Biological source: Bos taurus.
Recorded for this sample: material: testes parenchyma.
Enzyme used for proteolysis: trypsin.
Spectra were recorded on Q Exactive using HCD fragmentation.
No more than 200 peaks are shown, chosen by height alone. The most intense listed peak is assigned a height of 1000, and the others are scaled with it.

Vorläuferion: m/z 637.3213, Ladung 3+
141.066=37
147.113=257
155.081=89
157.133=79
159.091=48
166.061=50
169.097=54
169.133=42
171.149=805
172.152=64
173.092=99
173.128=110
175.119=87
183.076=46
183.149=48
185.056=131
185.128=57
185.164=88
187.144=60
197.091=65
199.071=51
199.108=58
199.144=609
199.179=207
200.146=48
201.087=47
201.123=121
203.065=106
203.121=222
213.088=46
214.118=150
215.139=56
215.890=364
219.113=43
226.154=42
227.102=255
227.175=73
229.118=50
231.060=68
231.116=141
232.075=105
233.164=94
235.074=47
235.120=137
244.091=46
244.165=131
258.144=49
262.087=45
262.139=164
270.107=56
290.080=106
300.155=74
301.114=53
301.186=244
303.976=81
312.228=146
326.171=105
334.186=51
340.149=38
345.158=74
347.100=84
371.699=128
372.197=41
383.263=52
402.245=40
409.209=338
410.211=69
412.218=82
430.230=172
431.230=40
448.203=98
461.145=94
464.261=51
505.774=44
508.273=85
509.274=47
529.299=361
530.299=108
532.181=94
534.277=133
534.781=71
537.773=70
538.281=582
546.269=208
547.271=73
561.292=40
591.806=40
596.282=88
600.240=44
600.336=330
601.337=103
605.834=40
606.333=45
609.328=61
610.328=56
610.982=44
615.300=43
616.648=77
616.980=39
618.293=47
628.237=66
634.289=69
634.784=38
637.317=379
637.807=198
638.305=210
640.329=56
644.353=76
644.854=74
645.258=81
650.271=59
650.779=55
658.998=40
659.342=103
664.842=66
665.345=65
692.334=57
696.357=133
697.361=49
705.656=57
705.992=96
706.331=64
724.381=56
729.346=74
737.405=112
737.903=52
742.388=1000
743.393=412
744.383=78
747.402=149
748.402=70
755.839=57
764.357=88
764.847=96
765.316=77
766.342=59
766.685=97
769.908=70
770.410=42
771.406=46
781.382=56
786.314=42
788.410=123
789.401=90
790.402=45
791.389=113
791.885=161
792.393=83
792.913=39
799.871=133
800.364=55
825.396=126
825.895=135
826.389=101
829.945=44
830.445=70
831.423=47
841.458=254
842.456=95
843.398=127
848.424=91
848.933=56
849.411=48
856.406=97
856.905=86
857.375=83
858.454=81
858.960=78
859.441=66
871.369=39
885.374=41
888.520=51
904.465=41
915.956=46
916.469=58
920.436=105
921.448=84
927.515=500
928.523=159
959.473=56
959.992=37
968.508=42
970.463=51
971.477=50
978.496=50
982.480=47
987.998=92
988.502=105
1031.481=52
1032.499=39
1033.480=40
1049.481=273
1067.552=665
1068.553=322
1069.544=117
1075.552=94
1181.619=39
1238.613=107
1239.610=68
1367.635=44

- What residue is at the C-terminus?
  That is lysine (K).

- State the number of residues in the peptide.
  Number of residues: 17.

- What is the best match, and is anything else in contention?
  VVIAC(cam)EGNPEVPVHFDK
Assignment confidence: 0.99

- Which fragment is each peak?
  147.113 y1; 171.149 a2; 172.152 a2 isotope; 199.144 b2; 200.146 b2 isotope; 262.139 y2; 301.114 EGN internal; 312.228 b3; 326.171 PEV internal; 334.186 PVH internal; 345.158 IAC(cam) internal; 347.100 C(cam)EG internal; 371.699 y6(2+); 383.263 b4; 409.209 y3; 410.211 y3 isotope; 461.145 C(cam)EGN internal; 534.277 y9(2+); 534.781 y9(2+) isotope; 546.269 y4; 547.271 y4 isotope; 596.282 PVHFD internal; 637.317 prec(3+); 724.381 y6-H2O; 729.346 b7; 742.388 y6; 743.393 y6 isotope; 755.839 y13-NH3(2+); 764.357 y13(2+); 799.871 y14(2+); 825.396 b8-H2O; 841.458 y7; 842.456 y7 isotope; 843.398 b8; 856.406 y15(2+); 856.905 y15(2+) isotope; 1067.552 y9; 1068.553 y9 isotope; 1238.613 y11; 1239.610 y11 isotope; 1367.635 y12

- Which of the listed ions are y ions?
  y1, y2, y3, y4, y6, y7, y9, y11, y12, y13, y14 and y15.